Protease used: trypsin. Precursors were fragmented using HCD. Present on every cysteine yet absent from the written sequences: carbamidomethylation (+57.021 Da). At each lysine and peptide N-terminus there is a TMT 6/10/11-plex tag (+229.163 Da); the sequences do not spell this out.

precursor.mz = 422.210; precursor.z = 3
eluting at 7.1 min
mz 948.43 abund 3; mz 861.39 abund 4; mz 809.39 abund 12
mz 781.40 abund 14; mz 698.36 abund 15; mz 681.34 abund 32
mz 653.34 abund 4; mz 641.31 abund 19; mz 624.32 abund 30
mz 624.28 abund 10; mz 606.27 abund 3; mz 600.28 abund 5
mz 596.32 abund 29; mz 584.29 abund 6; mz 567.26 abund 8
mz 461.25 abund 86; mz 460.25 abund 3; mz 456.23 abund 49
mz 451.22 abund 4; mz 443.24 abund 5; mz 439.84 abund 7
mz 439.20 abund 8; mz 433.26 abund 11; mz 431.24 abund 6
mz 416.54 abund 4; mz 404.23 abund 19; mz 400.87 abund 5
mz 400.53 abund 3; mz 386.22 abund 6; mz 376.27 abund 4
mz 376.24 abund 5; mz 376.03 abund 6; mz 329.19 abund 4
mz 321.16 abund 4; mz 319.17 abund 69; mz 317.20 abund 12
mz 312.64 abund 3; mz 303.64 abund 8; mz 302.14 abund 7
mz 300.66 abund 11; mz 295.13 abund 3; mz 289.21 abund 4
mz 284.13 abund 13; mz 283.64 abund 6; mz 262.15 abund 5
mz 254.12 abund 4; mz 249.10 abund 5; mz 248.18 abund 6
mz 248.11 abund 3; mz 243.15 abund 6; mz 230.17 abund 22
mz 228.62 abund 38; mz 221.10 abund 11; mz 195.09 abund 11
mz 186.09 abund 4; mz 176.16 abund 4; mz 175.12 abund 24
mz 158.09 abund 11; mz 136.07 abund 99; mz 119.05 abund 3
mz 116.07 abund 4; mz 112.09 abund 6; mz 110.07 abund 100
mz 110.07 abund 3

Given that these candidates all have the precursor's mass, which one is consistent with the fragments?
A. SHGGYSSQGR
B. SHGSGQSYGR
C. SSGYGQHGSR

C, sequence SSGYGQHGSR. Counting the matched b and y ions gives 3 for A, 3 for B and 16 for C.

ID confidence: firm
Assigned peaks: 175.12 is y1; 262.15 is y2; 319.17 is y3; 456.23 is y4; 228.62 is y4^2+; 584.29 is y5; 641.31 is y6; 321.16 is y6^2+; 861.39 is y8; 948.43 is y9; 317.20 is b1; 404.23 is b2; 461.25 is b3; 624.32 is b4; 681.34 is b5; 809.39 is b6; 158.09 is y1-NH3; 302.14 is y3-NH3; 439.20 is y4-NH3; 567.26 is y5-NH3; 283.64 is y5-H2O^2+; 284.13 is y5-NH3^2+; 624.28 is y6-NH3; 312.64 is y6-NH3^2+; 386.22 is b2-H2O; 443.24 is b3-H2O; 289.21 is a1; 376.24 is a2; 433.26 is a3; 596.32 is a4; 653.34 is a5; 781.40 is a6; 416.54 is precursor-NH3^3+; 186.09 is int(GQ); 195.09 is int(HG); 110.07 is immonium H; 112.09 is immonium R-NH3; 136.07 is immonium Y; 230.17 is intact tag